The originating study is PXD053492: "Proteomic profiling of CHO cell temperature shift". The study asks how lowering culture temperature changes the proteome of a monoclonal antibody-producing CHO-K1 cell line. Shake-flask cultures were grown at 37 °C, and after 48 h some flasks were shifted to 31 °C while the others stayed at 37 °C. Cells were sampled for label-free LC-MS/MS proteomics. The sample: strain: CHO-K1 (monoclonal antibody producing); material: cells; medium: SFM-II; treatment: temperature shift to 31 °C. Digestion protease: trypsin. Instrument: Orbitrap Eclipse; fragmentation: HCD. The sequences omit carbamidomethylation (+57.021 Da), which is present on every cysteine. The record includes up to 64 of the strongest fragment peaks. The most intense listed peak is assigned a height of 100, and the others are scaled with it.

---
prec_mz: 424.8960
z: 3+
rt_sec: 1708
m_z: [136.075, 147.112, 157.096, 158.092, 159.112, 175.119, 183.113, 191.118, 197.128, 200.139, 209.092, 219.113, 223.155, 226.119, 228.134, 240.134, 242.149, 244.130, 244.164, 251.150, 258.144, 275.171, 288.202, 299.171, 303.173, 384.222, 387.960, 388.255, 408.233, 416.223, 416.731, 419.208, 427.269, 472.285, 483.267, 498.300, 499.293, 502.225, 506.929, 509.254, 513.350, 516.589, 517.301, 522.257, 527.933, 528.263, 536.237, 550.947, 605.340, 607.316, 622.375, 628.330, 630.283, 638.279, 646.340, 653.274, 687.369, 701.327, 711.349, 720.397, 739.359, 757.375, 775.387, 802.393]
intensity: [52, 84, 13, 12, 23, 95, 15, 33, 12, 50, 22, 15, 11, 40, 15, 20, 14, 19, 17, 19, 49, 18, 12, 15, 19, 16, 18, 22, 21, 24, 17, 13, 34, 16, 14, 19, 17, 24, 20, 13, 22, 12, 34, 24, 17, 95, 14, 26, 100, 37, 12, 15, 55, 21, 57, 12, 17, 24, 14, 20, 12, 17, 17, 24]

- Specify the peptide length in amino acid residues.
  Number of residues: 12.

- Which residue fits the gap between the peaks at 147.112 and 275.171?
  The gap amounts to 128.059; the matching residue is glutamine (Q) at residue mass 128.059.

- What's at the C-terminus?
  K = lysine.

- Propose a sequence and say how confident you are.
  AKVGAAEEELQK, near certain

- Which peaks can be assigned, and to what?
  528.26 (y10-H2O 2+), 147.11 (y1), 646.34 (y5), 200.14 (b2), 258.14 (y2-NH3), 517.30 (y4), 427.27 (b5), 388.26 (y3), 498.30 (b6), 275.17 (y2), 775.39 (y6), 757.38 (y6-H2O), 499.29 (y4-H2O), 628.33 (y5-H2O), 183.11 (b2-NH3), 228.13 (int(VGA)), 299.17 (int(VGAA)), 739.36 (b8-NH3)

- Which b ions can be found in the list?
  b2, b5 and b6.

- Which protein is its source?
  Ribosome-binding protein 1 (I79_001876, G3GVX1), residues 1252 to 1263 (other genes whose proteins hold it: 2).